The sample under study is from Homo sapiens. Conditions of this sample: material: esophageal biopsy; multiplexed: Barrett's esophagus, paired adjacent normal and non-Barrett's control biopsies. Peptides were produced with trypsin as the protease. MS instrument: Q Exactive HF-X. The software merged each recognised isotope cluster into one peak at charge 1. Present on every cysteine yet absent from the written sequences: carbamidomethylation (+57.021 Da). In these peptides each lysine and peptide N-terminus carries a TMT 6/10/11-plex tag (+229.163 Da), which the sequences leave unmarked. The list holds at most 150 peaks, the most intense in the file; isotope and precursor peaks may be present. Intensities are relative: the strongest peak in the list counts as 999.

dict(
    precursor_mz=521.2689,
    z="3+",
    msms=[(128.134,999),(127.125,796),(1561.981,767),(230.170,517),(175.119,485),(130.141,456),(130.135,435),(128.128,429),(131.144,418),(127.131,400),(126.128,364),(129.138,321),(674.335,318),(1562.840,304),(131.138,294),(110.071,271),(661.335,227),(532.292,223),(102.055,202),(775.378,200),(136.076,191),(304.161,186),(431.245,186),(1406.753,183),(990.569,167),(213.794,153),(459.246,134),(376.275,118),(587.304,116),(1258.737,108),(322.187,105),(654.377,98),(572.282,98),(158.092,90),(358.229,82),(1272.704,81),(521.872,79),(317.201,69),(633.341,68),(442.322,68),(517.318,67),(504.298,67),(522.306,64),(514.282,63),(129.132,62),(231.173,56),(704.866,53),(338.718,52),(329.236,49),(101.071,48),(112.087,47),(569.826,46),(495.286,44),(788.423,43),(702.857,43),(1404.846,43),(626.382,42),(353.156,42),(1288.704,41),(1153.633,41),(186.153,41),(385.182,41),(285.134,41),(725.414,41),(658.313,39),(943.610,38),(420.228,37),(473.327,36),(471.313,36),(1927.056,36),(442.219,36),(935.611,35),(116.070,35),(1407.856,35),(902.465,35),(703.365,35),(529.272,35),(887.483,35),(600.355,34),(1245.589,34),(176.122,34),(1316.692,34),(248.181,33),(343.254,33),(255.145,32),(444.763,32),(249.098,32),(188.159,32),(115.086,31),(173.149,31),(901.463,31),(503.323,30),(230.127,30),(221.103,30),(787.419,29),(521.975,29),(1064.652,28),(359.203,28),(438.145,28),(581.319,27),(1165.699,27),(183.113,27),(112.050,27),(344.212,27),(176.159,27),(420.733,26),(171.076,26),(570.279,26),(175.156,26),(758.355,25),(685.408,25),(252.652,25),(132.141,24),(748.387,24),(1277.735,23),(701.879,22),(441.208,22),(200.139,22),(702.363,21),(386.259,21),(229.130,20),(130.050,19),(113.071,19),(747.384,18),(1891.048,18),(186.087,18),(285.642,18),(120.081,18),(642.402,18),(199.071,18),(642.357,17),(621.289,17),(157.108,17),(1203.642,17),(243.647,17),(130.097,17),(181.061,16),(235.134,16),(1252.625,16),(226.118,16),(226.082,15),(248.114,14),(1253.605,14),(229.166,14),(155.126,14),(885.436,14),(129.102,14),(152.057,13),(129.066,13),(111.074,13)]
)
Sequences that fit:
- SNTENLSQHFR	very high
Calculated mass: 1560.7848 Da
Precursor mass error: +0.1 ppm
Cleavages seen: 10 of 10
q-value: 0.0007
Protein match: LIM domain and actin-binding protein 1 (LIMA1, Q9UHB6)
Taxon: Homo sapiens
Neutral mass: 1560.785 Da
Order not shown by the fragments: none
Annotation: 128.134 reporter | 127.125 reporter | 230.170 whole tag | 175.119 y1 | 130.141 reporter | 130.135 reporter | 128.128 reporter | 131.144 reporter | 127.131 reporter | 126.128 reporter | 129.138 reporter | 674.335 y5 | 131.138 reporter | 110.071 imm. H | 661.335 b4 | 532.292 b3 | 102.055 imm. E | 775.378 b5 | 431.245 b2 | 459.246 y3 | 587.304 y4 | 322.187 y2 | 158.092 y1-17 | 317.201 b1 | 633.341 a4 | 504.298 a3 | 514.282 b3-18 | 129.132 reporter | 231.173 whole tag iso1 | 101.071 imm. Q | 112.087 imm. R-17 | 353.156 int. SQH | 442.219 y3-17 | 902.465 y7 iso1 | 1245.589 y10 | 176.122 y1 iso1 | 901.463 y7 | 230.127 y3(2+) | 787.419 y6 | 570.279 y4-17 | 758.355 b5-17 | 132.141 reporter iso1 | 747.384 a5 | 285.642 y4-17(2+) | 120.081 imm. F | 157.108 y1-18 | 111.074 imm. H iso1